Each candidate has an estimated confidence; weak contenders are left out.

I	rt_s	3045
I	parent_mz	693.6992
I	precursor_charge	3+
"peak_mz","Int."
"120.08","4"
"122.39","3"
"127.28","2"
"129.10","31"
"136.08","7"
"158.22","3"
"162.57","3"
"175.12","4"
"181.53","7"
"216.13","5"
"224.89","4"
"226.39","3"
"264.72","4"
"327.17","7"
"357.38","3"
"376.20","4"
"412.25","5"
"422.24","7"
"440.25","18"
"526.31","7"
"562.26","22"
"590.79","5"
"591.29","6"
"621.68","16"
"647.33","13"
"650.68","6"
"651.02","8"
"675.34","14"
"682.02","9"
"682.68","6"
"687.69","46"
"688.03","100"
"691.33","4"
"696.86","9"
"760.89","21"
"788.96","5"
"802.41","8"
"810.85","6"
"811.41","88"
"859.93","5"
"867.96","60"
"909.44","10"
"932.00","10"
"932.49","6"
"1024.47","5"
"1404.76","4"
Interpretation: ESKLTQVLRDSFIGENSR 99%
Elemental formula: C88H147N27O31
Calculated mass: 2078.0756 Da
Mass error: +0.1 ppm
Share of listed intensity explained: 78%
Bonds covered: 14 of 17
Protein's organism: Homo sapiens
Observed mass: 2078.076 Da
Fragment assignments: 120.08 is imm. F; 175.12 is y1; 216.13 is SK internal; 327.17 is b3-18; 376.20 is y3; 440.25 is b4-18; 562.26 is y5; 590.79 is y10^2; 621.68 is y16^3; 647.33 is y11^2; 650.68 is y17^3; 651.02 is y17^3 M+1; 675.34 is y6; 687.69 is p-18^3; 688.03 is p-17^3; 696.86 is y12^2; 760.89 is y13^2; 802.41 is y14-18^2; 811.41 is y14^2; 867.96 is y15^2; 909.44 is y8; 932.00 is y16^2; 1024.47 is y9; 1404.76 is b12

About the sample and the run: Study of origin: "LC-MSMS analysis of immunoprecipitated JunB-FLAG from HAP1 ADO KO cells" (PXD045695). Source organism: Homo sapiens. Sample conditions: strain: HAP1; material: cells; genotype: ADO knockout, transfected with JUNB-FLAG plasmid; health: chronic myelogenous leukemia derived cell line; treatment: non-targeting control siRNA; dose: 25 nM siRNA; medium: IMDM; extract: JUNB-FLAG immunoprecipitation (Flag-Trap), Arg-C digest. Spectra were acquired by HCD fragmentation; the instrument was Orbitrap Eclipse.